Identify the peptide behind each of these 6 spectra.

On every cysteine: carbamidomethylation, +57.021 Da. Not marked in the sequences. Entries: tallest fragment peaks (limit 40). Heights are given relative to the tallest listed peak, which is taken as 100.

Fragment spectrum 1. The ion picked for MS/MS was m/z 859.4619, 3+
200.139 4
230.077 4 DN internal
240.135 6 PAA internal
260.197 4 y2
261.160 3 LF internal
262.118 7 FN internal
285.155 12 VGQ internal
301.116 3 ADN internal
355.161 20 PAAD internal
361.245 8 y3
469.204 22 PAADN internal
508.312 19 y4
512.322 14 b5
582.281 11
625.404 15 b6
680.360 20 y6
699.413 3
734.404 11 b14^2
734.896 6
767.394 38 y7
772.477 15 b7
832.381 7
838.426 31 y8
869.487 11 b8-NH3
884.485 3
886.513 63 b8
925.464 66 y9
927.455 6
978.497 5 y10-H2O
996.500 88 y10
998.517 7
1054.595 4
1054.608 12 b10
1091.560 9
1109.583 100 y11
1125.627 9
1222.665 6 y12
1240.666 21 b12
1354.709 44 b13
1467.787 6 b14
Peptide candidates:
#1 KVGQVLFNPAADNILASASGDFTIK	0.99
Calculated monoisotopic mass: 2575.3646 Da
Bond coverage: 16 of 24

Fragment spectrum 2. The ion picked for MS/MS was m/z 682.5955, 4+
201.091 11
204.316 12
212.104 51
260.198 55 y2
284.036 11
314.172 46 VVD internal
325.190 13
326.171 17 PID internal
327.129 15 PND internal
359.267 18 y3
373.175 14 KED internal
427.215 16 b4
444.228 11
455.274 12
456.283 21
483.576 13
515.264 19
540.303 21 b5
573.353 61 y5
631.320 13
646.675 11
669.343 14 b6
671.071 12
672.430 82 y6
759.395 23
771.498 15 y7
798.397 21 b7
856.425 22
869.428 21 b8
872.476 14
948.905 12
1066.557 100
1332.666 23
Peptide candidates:
#1 TPIDLEEAPNDPEKEDYVVDVVLK	0.90
Calculated monoisotopic mass: 2726.3538 Da
Bond coverage: 10 of 23
Protein match: Pyruvate decarboxylase (BJF96_g10023, A0A2J8D0J1)

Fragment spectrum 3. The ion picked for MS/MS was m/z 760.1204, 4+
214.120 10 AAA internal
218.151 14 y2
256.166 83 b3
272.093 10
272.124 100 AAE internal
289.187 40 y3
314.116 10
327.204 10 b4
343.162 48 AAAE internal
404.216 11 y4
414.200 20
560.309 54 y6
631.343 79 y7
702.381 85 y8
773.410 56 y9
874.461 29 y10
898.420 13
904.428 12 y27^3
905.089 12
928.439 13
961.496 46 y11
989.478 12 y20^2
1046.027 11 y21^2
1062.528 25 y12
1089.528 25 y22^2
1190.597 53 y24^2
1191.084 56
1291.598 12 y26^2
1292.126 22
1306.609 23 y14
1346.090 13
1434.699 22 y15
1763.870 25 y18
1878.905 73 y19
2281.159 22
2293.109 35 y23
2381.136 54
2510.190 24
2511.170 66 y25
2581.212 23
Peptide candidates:
#1 LAAAEAMSDSLVDSNKKDETSTAAAGVDAAK	0.99
Calculated monoisotopic mass: 3036.4557 Da
Bond coverage: 23 of 30

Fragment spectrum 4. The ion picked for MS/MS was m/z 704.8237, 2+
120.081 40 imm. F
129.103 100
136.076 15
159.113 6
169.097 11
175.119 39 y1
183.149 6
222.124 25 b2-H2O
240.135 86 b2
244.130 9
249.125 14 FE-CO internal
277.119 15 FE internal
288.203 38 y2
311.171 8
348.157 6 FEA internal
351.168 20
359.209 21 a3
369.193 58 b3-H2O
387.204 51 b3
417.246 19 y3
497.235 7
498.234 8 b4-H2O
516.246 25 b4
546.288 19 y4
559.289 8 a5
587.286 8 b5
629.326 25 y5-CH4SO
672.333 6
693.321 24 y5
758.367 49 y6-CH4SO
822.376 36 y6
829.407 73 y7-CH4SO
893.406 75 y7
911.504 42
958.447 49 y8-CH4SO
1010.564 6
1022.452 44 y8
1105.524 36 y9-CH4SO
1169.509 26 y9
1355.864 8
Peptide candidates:
#1 [-17.0265]-QKFEAEM[+15.9949]EEIR	0.99
Calculated monoisotopic mass: 1407.6340 Da
Bond coverage: 9 of 10
Protein match: Ketol-acid reductoisomerase, mitochondrial (BJF96_g7234, A0A2J8BXJ1)

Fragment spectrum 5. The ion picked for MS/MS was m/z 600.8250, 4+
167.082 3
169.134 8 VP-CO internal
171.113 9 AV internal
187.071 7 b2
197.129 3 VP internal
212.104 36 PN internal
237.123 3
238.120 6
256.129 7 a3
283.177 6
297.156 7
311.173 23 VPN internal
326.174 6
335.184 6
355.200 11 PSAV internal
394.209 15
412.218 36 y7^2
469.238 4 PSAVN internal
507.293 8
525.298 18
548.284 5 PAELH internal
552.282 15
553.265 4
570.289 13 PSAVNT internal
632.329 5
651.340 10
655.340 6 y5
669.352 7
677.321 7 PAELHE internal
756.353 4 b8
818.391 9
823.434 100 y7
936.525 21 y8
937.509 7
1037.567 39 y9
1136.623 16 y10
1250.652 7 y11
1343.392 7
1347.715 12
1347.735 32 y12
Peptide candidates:
#1 DAPSAVNTVVVPNVTLPAELHEK	0.90
Calculated monoisotopic mass: 2399.2696 Da
Bond coverage: 9 of 22
Protein match: Uncharacterized protein (BJF96_g6807, A0A2J8BYR6)

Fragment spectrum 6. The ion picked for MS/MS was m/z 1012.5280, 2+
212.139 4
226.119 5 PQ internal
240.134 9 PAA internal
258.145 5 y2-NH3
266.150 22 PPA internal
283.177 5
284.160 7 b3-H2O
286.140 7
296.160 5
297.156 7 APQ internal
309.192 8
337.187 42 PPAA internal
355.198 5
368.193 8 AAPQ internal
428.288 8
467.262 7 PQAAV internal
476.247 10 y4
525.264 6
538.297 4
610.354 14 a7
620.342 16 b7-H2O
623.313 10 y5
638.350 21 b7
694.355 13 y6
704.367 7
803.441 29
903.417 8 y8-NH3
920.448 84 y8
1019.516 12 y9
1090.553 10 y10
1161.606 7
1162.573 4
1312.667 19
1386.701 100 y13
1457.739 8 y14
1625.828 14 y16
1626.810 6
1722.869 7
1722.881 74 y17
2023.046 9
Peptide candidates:
#1 TSLPPAAPQAAVPEAFSNQK	0.99
Calculated monoisotopic mass: 2023.0375 Da
Bond coverage: 10 of 19

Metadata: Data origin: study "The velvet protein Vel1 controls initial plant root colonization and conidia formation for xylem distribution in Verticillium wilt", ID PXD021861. Origin (species): Verticillium dahliae JR2. Digestion: trypsin. Spectra from Q Exactive HF. Note that fragments of known charge are reported as if singly charged.